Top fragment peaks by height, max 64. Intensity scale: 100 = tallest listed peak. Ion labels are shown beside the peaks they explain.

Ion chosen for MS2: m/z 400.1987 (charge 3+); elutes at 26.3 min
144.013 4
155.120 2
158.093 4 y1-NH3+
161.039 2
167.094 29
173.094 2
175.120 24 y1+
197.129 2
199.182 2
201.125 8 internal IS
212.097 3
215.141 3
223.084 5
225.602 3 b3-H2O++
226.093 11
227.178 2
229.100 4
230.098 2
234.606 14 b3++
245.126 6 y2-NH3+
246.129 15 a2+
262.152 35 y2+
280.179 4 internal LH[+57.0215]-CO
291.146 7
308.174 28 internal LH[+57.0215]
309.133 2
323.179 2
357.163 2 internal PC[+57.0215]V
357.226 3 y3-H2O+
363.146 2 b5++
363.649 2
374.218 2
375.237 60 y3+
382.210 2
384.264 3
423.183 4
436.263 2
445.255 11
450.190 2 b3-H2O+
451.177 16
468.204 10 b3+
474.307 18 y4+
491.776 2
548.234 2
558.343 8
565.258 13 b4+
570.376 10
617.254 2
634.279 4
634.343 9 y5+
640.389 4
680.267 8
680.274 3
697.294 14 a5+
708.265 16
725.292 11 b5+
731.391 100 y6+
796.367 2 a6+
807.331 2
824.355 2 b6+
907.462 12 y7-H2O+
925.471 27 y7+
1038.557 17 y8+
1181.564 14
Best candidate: C[+57.0215]LH[+57.0215]PC[+57.0215]VISR
Match confidence: strong, 90%
Modifications: carbamidomethylation on C1, carbamidomethylation on H3 and carbamidomethylation on C5
Formula: C49H83N17O14S2
Theoretical neutral mass: 1197.5747 Da
Mass error: -0.3 ppm
Matched intensity: 69%
Bond coverage: 8 of 8
Neutral mass: 1197.574 Da

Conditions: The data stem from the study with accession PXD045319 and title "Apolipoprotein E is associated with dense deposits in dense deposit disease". organism=Homo sapiens. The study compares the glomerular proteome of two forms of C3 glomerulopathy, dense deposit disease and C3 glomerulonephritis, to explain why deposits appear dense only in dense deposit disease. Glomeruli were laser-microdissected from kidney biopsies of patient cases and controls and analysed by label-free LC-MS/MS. Recorded for this sample: material: laser-microdissected glomeruli (FFPE kidney biopsy); clinical group: dense deposit disease. Proteolytic enzyme: trypsin.